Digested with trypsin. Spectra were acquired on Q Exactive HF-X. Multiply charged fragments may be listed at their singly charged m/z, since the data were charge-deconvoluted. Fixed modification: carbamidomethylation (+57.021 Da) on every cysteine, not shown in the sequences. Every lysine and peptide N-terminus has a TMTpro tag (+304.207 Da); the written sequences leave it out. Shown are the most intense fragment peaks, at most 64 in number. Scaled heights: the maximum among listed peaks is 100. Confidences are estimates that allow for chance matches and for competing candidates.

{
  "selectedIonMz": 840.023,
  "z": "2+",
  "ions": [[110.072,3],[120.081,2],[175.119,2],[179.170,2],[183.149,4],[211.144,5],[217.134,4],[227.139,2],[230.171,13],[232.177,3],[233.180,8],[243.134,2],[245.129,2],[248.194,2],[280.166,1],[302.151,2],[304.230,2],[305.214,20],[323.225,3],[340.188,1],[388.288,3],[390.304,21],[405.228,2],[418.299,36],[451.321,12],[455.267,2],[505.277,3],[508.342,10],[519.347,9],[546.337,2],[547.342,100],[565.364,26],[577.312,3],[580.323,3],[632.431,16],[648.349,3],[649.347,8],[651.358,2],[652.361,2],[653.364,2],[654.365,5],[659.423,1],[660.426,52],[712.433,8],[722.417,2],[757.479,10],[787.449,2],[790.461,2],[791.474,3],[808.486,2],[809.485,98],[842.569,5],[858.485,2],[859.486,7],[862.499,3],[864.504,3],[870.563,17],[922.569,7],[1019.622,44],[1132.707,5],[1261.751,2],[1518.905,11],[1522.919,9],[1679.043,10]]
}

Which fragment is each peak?
451.321: y1, 508.342: y2, 565.364: y3, 712.433: y4, 809.485: y5, 922.569: y6, 1019.622: y7, 1132.707: y8, 1261.751: y9, 418.299: b1, 547.342: b2, 660.426: b3, 757.479: b4, 870.563: b5, 390.304: a1, 519.347: a2, 632.431: a3, 842.569: a5, 1679.043: prec, 183.149: IP-CO internal, 211.144: IP internal, 217.134: PF-CO internal, 243.134: EI internal, 245.129: PF internal, 302.151: PFG internal, 340.188: EIP internal, 455.267: PLPF internal, 120.081: imm. F, 305.214: cleaved tag

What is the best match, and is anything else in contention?
IEIPLPFGGK
Est. probability: 99%
Alternatives: -